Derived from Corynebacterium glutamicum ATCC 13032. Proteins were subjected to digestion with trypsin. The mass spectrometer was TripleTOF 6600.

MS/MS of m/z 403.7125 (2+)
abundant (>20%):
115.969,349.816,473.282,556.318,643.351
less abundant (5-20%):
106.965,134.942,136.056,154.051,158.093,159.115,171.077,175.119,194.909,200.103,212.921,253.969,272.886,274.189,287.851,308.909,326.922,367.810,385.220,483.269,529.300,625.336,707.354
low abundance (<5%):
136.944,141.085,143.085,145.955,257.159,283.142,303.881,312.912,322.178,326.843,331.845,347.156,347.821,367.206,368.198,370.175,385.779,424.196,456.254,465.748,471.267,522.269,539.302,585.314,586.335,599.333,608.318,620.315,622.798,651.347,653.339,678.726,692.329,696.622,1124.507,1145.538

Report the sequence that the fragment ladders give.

Neutral mass 805.410 Da (precursor m/z 403.7125, 2+).

Reading from the C-terminal end, the y series starts at water plus a proton (19.018):
y1 175.119: +156.101 = R
y2 274.189: +99.070 = V
y4 473.282: +199.093 = a gap consistent with A + Q
y5 620.315: +147.033 = M(+15.99)
y6 707.354: +87.039 = S
Delta (MH+ - last y): 99.06 = V

Putting the steps together: VSM[+15.9949]{199.093}VR. This is not a full sequence.

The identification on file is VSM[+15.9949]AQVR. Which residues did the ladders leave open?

AQ accounts for the 199.093 gap (calc. 199.096).
The peptide's calculated mass is 805.412 Da.

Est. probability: 0.99
Peaks accounted for:
643.351 y(6)-CH4SO
473.282 y(4)
556.318 y(5)-CH4SO
175.119 y(1)
274.189 y(2)
159.115 a(2)
385.220 y(3)-NH3
158.093 y(1)-NH3
707.354 y(6)
257.159 y(2)-NH3
620.315 y(5)
456.254 y(4)-NH3